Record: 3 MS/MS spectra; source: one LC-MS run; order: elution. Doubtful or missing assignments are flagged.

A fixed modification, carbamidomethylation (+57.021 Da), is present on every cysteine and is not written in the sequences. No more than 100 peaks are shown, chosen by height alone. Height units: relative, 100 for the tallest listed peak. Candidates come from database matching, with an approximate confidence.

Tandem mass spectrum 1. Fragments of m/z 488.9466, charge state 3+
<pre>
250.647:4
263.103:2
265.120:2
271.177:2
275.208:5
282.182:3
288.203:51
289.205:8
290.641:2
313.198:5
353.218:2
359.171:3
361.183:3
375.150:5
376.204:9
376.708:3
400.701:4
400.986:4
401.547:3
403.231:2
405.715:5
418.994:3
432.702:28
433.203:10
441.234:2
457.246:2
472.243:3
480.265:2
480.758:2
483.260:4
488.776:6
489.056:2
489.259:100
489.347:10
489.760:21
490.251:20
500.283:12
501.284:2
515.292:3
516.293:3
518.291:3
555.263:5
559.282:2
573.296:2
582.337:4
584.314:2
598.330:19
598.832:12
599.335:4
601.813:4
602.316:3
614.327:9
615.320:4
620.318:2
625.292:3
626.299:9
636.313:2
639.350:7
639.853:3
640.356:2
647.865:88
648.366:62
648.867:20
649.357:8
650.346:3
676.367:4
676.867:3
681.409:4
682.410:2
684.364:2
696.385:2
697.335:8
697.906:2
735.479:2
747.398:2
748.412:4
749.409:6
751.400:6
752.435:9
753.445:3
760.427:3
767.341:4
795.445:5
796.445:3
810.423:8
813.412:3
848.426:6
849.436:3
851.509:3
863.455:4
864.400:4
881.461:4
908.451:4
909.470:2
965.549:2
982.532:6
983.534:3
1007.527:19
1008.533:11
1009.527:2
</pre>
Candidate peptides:
1) AVVGRPTAVNPDLR, 0.99
Calculated monoisotopic mass: 1463.8209 Da
Explained intensity: 43%
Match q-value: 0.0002
Neutral mass: 1463.818 Da
Assigned peaks:
mz,ion
288.20,y2
403.23,y3
500.28,y4
250.65,y4²⁺
614.33,y5
982.53,y9
598.33,y11²⁺
647.87,y12²⁺
681.41,b7
752.44,b8
851.51,b9
965.55,b10
271.18,y2-NH3
483.26,y4-NH3
639.35,y12-NH3²⁺
313.20,internal-VGR
289.21,y2+i
501.28,y4+i
598.83,y11²⁺+i
599.34,y11²⁺+2i
639.85,y12-NH3²⁺+i
640.36,y12-NH3²⁺+2i
648.37,y12²⁺+i
648.87,y12²⁺+2i
682.41,b7+i
753.45,b8+i
983.53,y9+i

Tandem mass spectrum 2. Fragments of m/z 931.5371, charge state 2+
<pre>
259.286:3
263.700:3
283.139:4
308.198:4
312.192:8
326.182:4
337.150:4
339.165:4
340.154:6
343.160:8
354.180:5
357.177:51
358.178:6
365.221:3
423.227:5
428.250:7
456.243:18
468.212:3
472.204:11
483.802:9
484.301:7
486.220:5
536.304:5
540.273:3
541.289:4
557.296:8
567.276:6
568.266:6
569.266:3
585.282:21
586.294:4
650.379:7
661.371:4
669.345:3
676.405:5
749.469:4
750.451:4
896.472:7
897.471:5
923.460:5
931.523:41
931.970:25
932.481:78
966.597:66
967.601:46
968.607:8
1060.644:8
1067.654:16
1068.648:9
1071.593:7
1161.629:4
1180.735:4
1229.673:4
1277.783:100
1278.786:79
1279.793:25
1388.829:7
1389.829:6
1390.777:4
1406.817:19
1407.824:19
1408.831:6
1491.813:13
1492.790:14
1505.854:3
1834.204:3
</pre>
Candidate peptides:
1) LDQVEPLTPPAVTALVAK, 0.90
Calculated monoisotopic mass: 1861.0561 Da
Explained intensity: 68%
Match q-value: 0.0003
Neutral mass: 1861.060 Da
Assigned peaks:
mz,ion
966.60,y10
483.80,y10²⁺
1067.65,y11
1180.74,y12
1277.78,y13
1406.82,y14
357.18,b3
456.24,b4
585.28,b5
896.47,b8
1161.63,b11
1388.83,y14-H2O
339.17,b3-H2O
340.15,b3-NH3
567.28,b5-H2O
568.27,b5-NH3
428.25,a4
557.30,a5
312.19,internal-PLT
343.16,internal-DQV
365.22,internal-PPAV
472.20,internal-DQVE
358.18,b3+i
484.30,y10²⁺+i
569.27,b5-NH3+i
897.47,b8+i
967.60,y10+i
968.61,y10+2i
1068.65,y11+i
1278.79,y13+i
1279.79,y13+2i
1389.83,y14-H2O+i
1407.82,y14+i
1408.83,y14+2i

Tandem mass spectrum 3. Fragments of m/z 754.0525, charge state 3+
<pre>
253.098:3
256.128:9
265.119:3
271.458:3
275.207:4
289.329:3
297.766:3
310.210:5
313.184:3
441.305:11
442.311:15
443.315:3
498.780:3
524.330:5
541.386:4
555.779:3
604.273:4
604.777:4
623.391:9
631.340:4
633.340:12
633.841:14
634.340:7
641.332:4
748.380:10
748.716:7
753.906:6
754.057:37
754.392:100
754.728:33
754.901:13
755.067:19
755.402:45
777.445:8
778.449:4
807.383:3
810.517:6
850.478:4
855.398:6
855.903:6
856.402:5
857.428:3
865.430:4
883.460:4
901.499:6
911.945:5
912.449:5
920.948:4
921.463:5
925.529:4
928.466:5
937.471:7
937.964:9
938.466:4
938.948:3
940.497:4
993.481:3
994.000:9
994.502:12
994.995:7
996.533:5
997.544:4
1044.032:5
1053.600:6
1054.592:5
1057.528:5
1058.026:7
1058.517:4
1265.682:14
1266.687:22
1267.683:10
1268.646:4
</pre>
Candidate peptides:
1) SSVLDTILQPDLYPELYKK and a calcium ion in place of two protons (+37.947 Da), position not fixed by the fragments, 0.40
Neutral mass: 2259.136 Da
Assigned peaks:
mz,ion
275.21,y2
777.45,y6
940.50,y7
1053.60,y8
1265.68,y10
633.34,y10²⁺
937.47,y15²⁺
994.00,y16²⁺
1057.53,b18²⁺
928.47,y15-H2O²⁺
256.13,b3-H2O
748.38,p-NH3³⁺
631.34,internal-PELYK
633.84,y10²⁺+i
634.34,y10²⁺+2i
748.72,p-NH3³⁺+i
778.45,y6+i
937.96,y15²⁺+i
938.47,y15²⁺+2i
994.50,y16²⁺+i
995.00,y16²⁺+2i
1058.03,b18²⁺+i
1266.69,y10+i
1267.68,y10+2i

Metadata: The sample originates from Myxococcus xanthus DK 1622. Recorded for this sample: strain: DK1622 background; material: cells. Proteins were proteolysed with trypsin. These are HCD spectra acquired on Orbitrap Exploris 480.